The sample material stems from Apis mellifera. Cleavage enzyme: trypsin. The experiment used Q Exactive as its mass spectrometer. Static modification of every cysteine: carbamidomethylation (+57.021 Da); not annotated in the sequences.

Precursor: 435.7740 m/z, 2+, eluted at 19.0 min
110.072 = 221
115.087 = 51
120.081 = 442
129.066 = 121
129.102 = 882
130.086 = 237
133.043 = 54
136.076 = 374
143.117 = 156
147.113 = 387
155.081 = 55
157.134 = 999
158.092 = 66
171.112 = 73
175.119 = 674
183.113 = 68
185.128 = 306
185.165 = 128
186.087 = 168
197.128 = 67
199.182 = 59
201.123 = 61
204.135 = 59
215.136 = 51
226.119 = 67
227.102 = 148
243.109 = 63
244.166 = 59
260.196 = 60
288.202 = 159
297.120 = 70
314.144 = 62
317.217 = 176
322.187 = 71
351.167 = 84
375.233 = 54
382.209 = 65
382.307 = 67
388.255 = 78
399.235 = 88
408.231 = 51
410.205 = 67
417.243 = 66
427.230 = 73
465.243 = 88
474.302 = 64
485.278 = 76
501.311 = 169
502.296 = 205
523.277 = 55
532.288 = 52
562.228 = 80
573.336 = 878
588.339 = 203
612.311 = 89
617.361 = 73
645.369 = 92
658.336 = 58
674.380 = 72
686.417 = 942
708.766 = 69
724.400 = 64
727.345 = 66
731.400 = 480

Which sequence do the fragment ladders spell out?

In neutral form, the 2+ precursor at m/z 435.7740 has a mass of 869.533 Da.

y series, read from the C-terminus, beginning at water plus a proton (19.018):
y1 147.113: +128.095 = K
y2 260.196: +113.083 = L/I
y3 317.217: +57.021 = G
y4 388.255: +71.038 = A
y5 502.296: +114.041 = N
y6 573.336: +71.040 = A
y7 686.417: +113.081 = L/I
The gap from the last y ion to the whole peptide (MH+) is 184.12, which corresponds to tentatively A + L/I, order unknown

Putting the steps together: (184.12 Da)LANAGLK. This is not a full sequence. Read L as L or I.

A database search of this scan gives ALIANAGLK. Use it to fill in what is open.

AL weighs 184.121, for the gap of 184.12.
The whole peptide comes to 869.533 Da, against 869.533 measured.

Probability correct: 99%
Explained peaks:
129.102 y_1-H2O+
130.086 y_1-NH3+
147.113 y_1+
157.134 a_2+
185.128 b_2+
243.109 internal NAG
260.196 y_2+
314.144 internal ANAG
317.217 y_3+
388.255 y_4+
485.278 y_5-NH3+
502.296 y_5+
573.336 y_6+
686.417 y_7+